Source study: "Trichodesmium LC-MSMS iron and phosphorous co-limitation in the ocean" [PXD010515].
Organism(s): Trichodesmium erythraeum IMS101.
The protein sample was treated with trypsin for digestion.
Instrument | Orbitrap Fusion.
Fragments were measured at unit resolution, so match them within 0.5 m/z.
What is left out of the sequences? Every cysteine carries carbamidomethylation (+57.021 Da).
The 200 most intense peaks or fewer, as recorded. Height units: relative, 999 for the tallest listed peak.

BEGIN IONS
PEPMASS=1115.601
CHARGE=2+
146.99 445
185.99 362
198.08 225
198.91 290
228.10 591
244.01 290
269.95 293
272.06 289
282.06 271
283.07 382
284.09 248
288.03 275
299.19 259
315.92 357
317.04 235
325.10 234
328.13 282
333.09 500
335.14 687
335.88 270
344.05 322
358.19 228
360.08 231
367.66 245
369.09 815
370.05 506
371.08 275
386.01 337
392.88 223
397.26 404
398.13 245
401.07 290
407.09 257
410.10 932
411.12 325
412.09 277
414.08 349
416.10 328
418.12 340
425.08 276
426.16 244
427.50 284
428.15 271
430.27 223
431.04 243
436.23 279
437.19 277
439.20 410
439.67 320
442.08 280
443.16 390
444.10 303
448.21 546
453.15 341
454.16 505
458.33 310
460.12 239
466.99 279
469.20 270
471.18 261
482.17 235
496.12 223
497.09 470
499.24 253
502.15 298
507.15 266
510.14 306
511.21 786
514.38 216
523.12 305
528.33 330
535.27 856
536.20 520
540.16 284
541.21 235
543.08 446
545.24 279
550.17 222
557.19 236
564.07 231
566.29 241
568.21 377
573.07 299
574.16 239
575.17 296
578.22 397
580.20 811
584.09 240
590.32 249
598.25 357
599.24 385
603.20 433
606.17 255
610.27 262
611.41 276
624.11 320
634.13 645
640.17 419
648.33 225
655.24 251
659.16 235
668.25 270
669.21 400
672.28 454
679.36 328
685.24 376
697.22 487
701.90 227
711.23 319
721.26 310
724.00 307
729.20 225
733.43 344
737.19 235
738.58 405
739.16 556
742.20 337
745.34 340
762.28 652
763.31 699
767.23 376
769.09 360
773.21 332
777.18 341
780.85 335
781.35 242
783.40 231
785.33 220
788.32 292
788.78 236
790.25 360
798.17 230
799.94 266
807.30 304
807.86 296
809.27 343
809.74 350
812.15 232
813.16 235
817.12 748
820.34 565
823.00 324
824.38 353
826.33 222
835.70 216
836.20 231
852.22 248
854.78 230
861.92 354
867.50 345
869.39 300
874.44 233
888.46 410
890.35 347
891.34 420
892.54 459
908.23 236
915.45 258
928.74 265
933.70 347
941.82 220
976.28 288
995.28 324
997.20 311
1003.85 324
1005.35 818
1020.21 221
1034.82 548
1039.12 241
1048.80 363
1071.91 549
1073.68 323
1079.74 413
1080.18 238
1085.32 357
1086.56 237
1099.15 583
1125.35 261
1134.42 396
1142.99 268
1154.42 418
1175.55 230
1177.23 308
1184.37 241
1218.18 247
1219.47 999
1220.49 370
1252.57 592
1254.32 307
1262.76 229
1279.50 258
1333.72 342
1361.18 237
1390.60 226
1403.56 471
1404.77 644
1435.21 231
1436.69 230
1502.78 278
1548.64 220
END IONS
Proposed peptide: LSLNAGDGVALSEIQNISISTK
Conf.: 90%
Alternative assignments: nothing close
Modifications: none; Elemental formula: C95H164N26O35; Theoretical neutral mass: 2229.1852 Da; Matched intensity: 10%; Bonds covered: 11 of 21; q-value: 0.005; Protein match: Pirin-like (Tery_0103, Q11A70); Species: Trichodesmium erythraeum; Precursor neutral mass: 2229.187 Da; Stretches of unproven order: L1-N4, G6-G8, V9-L11, S12-I14, S20-T21
Annotation: 1219.47 is y11 | 535.27 is y5 | 335.14 is y3 | 762.28 is y7 | 448.21 is y4 | 146.99 is y1 | 1220.49 is y11+i | 890.35 is y8 | 711.23 is b8-NH3 | 1502.78 is y14 | 428.15 is b4 | 610.27 is y11²⁺ | 471.18 is a5 | 499.24 is b5 | 482.17 is b5-NH3 | 648.33 is y6